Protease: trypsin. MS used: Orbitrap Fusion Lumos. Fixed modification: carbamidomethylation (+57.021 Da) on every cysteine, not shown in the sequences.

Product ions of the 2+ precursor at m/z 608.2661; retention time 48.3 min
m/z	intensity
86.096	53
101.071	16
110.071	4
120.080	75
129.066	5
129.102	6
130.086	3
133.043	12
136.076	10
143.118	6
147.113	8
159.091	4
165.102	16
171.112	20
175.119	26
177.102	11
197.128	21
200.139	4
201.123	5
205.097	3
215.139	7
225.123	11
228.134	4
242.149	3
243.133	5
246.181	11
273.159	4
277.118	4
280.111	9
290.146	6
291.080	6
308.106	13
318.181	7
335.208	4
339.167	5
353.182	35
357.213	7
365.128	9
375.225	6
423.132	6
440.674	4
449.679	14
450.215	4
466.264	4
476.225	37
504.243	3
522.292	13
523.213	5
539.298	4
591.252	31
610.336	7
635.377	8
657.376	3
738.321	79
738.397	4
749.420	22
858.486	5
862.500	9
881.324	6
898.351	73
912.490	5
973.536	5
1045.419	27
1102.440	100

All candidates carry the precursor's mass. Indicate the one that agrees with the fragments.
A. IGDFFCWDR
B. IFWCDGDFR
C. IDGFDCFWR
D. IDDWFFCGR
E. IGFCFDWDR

E, i.e. IGFCFDWDR.

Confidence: 99%
Annotated peaks: 1102.440 [y8], 738.321 [y5], 120.080 [imm F], 898.351 [y6], 86.096 [imm L/I], 476.225 [y3], 591.252 [y4], 1045.419 [y7], 175.119 [y1], 171.112 [b2], 449.679 [y6(2+)], 308.106 [int FC], 133.043 [imm C(cam)], 177.102 [int GF-28], 365.128 [int GFC], 280.111 [int FC-28], 318.181 [b3], 290.146 [y2], 143.118 [a2], 881.324 [y6-17], 423.132 [int CFD], 523.213 [y7(2+)], 440.674 [y6-18(2+)], 159.091 [imm W], 205.097 [int GF]